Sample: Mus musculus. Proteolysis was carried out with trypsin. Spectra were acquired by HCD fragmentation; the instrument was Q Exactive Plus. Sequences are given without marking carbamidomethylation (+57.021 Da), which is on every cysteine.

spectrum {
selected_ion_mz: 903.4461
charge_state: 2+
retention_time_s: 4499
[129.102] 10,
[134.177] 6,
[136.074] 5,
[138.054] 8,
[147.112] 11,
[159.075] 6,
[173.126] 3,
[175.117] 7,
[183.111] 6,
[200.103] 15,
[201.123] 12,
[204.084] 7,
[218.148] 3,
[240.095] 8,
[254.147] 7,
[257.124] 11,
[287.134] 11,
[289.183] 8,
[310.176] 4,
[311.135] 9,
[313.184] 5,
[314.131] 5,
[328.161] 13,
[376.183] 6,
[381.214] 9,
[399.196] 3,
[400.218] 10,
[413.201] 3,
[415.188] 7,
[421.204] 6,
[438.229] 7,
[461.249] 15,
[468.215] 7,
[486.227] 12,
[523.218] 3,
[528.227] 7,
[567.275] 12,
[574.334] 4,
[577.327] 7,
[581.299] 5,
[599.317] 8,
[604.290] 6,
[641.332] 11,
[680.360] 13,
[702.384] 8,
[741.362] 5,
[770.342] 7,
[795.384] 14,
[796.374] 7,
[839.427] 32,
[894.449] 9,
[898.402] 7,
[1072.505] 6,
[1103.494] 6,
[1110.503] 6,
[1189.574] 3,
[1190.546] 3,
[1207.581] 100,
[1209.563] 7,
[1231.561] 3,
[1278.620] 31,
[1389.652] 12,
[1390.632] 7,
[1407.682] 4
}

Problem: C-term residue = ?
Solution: The residue is lysine (K).

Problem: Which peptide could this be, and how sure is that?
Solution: ISAQQAPSEVDLEQYK (prob. 99%)

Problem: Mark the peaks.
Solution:
129.102 y_1-H2O
136.074 Y immonium
147.112 y_1
159.075 internal SA
173.126 a_2
183.111 b_2-H2O
200.103 internal AQ
201.123 b_2
254.147 b_3-H2O
257.124 internal QQ
287.134 internal SAQ
310.176 y_2
314.131 internal PSE
328.161 internal AQQ
399.196 internal AQQA
400.218 b_4
413.201 internal PSEV
421.204 y_3-NH3
438.229 y_3
528.227 internal PSEVD
567.275 y_4
581.299 b_6-H2O
599.317 b_6
604.290 y_10++
680.360 y_5
795.384 y_6
894.449 y_7
1189.574 y_10-H2O
1190.546 y_10-NH3
1207.581 y_10
1278.620 y_11
1389.652 y_12-NH3